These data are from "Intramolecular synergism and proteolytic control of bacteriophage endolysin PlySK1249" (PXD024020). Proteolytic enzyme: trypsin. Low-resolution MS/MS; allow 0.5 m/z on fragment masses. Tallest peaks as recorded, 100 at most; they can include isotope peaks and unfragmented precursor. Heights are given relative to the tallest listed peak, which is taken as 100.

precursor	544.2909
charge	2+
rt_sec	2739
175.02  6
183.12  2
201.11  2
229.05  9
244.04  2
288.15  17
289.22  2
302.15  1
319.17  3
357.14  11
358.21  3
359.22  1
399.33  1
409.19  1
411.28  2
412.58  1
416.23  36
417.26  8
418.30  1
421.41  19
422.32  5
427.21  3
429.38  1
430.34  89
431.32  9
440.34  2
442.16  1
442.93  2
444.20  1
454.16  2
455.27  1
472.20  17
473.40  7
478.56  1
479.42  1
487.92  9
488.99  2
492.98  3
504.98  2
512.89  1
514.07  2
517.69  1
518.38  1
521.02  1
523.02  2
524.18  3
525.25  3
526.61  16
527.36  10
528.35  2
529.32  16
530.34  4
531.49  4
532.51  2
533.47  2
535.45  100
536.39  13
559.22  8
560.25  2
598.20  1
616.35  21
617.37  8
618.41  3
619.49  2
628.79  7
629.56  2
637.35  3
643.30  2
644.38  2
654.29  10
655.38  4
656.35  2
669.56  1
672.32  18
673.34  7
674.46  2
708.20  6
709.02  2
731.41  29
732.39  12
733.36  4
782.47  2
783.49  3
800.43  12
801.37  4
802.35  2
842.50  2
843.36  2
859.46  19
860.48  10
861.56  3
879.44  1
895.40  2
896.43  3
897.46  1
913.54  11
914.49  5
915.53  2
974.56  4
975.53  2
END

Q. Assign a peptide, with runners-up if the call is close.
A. LDQDSIQLR
Chance of being right: 0.99
Other possibilities: none found

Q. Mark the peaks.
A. 535.45 precursor-H2O^2, 430.34 y7^2, 416.23 y3, 731.41 y6, 616.35 y5, 421.41 y7-H2O^2, 859.46 y7, 672.32 b6, 288.15 y2, 472.20 b4, 529.32 y4, 732.39 y6+i, 800.43 b7, 357.14 b3, 913.54 b8, 654.29 b6-H2O, 860.48 y7+i, 487.92 y8^2, 229.05 b2, 417.26 y3+i, 559.22 b5, 617.37 y5+i, 473.40 b4+i, 673.34 b6+i, 175.02 y1, 914.49 b8+i, 530.34 y4+i, 974.56 y8, 801.37 b7+i, 358.21 b3+i, 896.43 b8-NH3, 895.40 b8-H2O, 560.25 b5+i, 842.50 y7-NH3, 975.53 y8+i, 201.11 a2, 897.46 b8-NH3+i

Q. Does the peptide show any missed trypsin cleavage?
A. No missed cleavages.